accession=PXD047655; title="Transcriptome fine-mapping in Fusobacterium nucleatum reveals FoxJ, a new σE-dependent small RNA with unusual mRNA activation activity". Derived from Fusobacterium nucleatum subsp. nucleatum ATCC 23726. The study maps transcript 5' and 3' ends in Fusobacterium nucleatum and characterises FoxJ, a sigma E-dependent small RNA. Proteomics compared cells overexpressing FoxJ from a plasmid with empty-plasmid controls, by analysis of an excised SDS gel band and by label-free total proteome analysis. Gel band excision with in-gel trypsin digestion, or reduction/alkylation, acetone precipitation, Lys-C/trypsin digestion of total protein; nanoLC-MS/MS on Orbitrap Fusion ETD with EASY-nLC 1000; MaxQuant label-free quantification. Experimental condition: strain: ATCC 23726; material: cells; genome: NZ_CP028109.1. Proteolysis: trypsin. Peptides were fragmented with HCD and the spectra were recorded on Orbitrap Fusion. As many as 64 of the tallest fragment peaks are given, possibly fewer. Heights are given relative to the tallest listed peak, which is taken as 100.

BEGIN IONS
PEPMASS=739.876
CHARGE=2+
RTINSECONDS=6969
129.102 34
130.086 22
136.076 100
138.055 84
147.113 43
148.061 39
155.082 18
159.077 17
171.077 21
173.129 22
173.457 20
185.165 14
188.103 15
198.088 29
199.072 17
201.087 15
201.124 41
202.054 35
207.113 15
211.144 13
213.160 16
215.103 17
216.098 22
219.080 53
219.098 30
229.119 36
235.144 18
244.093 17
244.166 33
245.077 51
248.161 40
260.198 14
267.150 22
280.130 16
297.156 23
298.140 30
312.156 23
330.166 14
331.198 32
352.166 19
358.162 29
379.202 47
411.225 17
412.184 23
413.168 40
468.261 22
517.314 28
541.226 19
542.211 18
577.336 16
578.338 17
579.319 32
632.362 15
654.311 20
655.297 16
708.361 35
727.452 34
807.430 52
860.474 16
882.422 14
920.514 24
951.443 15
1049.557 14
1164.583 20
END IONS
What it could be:
1. QSVDEIVESIMTK (confidence 99%)
Mods: none
Molecular formula: C62H107N15O24S
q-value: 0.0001
Fragment matches:
* 147.113 = y1 +K
* 248.161 = y2 +T
* 379.202 = y3 +M
* 579.319 = y5 +SI
* 708.361 = y6 +E
* 807.430 = y7 +V
* 920.514 = y8 +I
* 1049.557 = y9 +E
* 1164.583 = y10 +D
* 216.098 = b2 +QS
* 129.102 = y1-H2O
* 130.086 = y1-NH3
* 198.088 = b2-H2O
* 199.072 = b2-NH3
* 297.156 = b3-H2O
* 298.140 = b3-NH3
* 412.184 = b4-H2O
* 413.168 = b4-NH3
* 541.226 = b5-H2O
* 542.211 = b5-NH3
* 654.311 = b6-H2O
* 655.297 = b6-NH3
* 882.422 = b8-H2O
* 188.103 = a2
* 312.156 = internal ESI-H2O
* 330.166 = internal ESI
* 358.162 = internal DEI